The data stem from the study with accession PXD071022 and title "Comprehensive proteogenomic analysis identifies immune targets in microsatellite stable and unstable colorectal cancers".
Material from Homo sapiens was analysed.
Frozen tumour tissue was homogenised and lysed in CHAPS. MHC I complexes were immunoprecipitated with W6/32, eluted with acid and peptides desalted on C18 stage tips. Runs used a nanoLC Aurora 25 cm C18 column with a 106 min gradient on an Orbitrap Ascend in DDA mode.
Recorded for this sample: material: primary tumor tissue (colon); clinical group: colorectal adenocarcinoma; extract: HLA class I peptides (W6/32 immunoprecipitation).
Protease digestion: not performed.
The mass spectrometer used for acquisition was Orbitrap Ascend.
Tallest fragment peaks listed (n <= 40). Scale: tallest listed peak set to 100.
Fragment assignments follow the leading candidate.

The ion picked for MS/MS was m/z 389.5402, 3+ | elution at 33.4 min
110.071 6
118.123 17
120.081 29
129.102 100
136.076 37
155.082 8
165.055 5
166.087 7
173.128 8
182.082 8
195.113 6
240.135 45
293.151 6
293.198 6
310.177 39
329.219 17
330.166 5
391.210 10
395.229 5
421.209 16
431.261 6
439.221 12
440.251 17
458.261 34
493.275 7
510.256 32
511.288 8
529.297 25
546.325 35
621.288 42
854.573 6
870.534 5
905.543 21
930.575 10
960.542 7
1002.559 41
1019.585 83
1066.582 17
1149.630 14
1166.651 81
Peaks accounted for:
Imm-Y	136.076
y1	182.082
y2-NH3	293.151
y2	310.177
b3	329.219
int(SLE)	330.166
y3-H2O	421.209
y3	439.221
b4-H2O	440.251
b4	458.261
b9++	493.275
y4	510.256
b5-H2O	511.288
b5	529.297
y5-NH3	621.288
Best candidate: KSLEAQAEKY (prob. 99%)
Chemical formula: C51H83N13O18
Calculated mass: 1165.5979 Da
Error: +0.7 ppm
Share of listed intensity explained: 34%
Cleavages seen: 7 of 9
Observed mass: 1165.599 Da